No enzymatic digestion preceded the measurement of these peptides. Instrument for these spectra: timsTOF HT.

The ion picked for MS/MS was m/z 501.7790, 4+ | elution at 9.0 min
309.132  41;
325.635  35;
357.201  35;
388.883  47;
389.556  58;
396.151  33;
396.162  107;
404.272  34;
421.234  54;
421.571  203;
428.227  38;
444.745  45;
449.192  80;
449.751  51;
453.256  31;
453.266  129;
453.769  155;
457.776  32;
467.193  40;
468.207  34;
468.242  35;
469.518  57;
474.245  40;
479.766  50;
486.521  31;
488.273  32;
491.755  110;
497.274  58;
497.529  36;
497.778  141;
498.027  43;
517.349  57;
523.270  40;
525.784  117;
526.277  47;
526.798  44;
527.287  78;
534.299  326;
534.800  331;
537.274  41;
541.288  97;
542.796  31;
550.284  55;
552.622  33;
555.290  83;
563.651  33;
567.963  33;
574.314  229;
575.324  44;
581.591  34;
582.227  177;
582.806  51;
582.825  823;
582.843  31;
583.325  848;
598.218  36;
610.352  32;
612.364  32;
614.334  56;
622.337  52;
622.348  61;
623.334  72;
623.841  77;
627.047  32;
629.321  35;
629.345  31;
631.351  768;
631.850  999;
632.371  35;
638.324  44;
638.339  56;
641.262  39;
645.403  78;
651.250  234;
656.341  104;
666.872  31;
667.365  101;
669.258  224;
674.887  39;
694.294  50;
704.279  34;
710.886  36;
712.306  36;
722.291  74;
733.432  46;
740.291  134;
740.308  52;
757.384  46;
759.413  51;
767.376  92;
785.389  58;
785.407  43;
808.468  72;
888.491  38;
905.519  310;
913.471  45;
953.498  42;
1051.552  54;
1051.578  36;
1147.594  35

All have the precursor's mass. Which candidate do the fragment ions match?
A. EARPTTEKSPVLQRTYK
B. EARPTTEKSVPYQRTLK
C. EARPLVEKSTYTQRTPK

Answer: B
b and y ions that find a matching peak: 7 for A, 12 for B and 2 for C.

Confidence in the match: 0.99
Peak annotations:
y4: 517.349
y5: 645.403
y6: 808.468
y7: 905.519
y7++: 453.266
y10++: 610.352
y11++: 674.887
y16++++: 469.518
b5: 555.290
b6: 656.341
b7: 785.389
b8: 913.471
b10++: 550.284
y7-NH3: 888.491
y7-NH3++: 444.745
b5-H2O: 537.274
b6-H2O: 638.324
b7-H2O: 767.376
b9-H2O++: 491.755
b10-H2O++: 541.288
a7: 757.384
parent-H2O++++: 497.274
parent-NH3++++: 497.529
Looks chimeric with: HGNSADSAPPPGRHGQLFR, 4+, precursor 501.00. Ions: b3 309.132, b4 396.162, b6 582.227, b7 669.258